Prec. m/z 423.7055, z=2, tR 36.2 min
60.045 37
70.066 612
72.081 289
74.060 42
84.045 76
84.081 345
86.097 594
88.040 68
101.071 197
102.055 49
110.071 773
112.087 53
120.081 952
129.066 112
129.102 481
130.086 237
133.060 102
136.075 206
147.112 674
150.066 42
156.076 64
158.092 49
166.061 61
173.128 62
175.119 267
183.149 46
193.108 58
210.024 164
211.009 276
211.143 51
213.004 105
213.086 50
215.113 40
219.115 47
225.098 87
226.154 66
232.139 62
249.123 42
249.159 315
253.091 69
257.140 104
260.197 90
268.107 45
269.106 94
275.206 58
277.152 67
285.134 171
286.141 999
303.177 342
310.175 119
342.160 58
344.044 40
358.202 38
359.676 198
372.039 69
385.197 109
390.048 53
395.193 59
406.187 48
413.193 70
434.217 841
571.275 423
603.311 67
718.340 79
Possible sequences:
1) GAFHMAGR, probability 0.99
Modifications: none
Formula: C36H55N13O9S
Error: -0.2 ppm
Source protein: Laminin subunit beta-3 (Lamb3, Q61087)
Location: 823-830
Species: Mus musculus
Residues the ladder does not order: none
Fragment matches: 101.071 = a_2 | 110.071 = imm(H) | 112.087 = imm(R-17) | 120.081 = imm(F) | 129.066 = b_2 | 158.092 = y_1-17 | 175.119 = y_1 | 215.113 = y_2-17 | 232.139 = y_2 | 257.140 = internal-FH-28 | 269.106 = internal-HM | 285.134 = internal-FH | 286.141 = y_5^2+ | 303.177 = y_3 | 359.676 = y_6^2+ | 385.197 = a_4 | 395.193 = y_7^2+ | 413.193 = b_4 | 434.217 = y_4 | 571.275 = y_5 | 718.340 = y_6

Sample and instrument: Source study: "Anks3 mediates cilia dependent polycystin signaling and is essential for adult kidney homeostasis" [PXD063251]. Source organism: Mus musculus. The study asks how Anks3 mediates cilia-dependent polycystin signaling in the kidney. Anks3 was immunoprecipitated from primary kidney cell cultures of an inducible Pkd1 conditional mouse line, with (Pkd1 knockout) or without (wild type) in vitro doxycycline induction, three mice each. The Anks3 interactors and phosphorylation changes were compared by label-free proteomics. Sample details: strain: Pkd1 flox/flox; Pax8rtTA; TetOCre; material: primary kidney cell culture; extract: anti-Anks3 immunoprecipitate, 75 kDa gel band. Proteolysis was carried out with trypsin. Instrument of acquisition: Q Exactive Plus.